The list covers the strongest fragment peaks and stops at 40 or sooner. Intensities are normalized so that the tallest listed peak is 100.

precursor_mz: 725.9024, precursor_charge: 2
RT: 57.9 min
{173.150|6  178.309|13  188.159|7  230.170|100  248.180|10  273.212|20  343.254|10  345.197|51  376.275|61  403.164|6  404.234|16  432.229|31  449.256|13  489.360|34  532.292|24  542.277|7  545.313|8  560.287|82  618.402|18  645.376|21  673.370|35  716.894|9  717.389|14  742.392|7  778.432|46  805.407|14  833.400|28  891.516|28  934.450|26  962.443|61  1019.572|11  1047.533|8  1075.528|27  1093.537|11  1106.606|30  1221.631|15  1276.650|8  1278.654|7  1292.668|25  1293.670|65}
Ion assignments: y1 at 376.275, y2 at 489.360, y3 at 618.402, y4 at 778.432, y5 at 891.516, y6 at 1019.572, y7 at 1106.606, b1 at 345.197, b2 at 432.229, b3 at 560.287, b4 at 673.370, b5 at 833.400, b6 at 962.443, b7 at 1075.528, b3-H2O at 542.277, a2 at 404.234, a3 at 532.292, a4 at 645.376, a5 at 805.407, a6 at 934.450, a7 at 1047.533, precursor-H2O²⁺ at 716.894, precursor-NH3²⁺ at 717.389, internal-IC[Carbamidomethyl]E at 403.164, whole tag at 230.170
Best match: [TMT6plex]-DSQIC[Carbamidomethyl]ELK[TMT6plex]
Conf.: near certain
Modified residues: a TMT 6/10/11-plex tag on the N-terminus, carbamidomethylation on C5 and a TMT 6/10/11-plex tag on K8 | Mass error: -0.0 ppm | Share of listed intensity explained: 78% | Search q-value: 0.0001 | Stretches of unproven order: none

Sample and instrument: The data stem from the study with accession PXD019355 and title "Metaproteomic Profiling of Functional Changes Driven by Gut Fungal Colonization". The material is from Mus musculus. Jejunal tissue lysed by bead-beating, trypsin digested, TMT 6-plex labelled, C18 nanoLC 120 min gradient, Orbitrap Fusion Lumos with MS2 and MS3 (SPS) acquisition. Conditions of this sample: material: jejunal tissue. The sample was digested using trypsin. The spectra come from Orbitrap Fusion Lumos, and fragmentation was by HCD.